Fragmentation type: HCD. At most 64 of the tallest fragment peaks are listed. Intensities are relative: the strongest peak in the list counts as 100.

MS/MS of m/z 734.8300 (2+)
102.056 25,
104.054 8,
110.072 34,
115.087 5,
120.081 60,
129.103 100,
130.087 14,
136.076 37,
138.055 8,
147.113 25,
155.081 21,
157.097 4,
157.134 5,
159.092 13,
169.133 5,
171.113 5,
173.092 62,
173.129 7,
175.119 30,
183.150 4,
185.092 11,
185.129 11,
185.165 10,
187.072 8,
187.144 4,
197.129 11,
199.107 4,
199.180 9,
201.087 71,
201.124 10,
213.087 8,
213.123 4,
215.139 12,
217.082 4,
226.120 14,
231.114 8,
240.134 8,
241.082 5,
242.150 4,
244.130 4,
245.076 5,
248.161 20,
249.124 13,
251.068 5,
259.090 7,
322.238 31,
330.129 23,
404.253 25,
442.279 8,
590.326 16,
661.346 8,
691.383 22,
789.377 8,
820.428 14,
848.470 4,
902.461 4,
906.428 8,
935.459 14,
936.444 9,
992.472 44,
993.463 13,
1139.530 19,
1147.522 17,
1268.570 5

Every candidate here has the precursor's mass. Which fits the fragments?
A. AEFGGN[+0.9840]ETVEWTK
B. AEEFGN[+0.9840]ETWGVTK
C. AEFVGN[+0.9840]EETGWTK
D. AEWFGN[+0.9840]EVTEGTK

B

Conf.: strong, 90%
Fragment annotation: y1 (147.113), y2 (248.161), y4 (404.253), y5 (590.326), y6 (691.383), y7 (820.428), y8 (935.459), y9 (992.472), y10 (1139.530), y11 (1268.570), b2 (201.087), b3 (330.129), y1-H2O (129.103), y1-NH3 (130.087), a2 (173.092), int. GV (157.097), int. VT-CO (173.129), int. VT (201.124), int. N[+0.9840]E-CO (217.082), int. EE-H2O (241.082), int. N[+0.9840]E (245.076), int. EE (259.090), imm. E (102.056), imm. F (120.081), imm. W (159.092)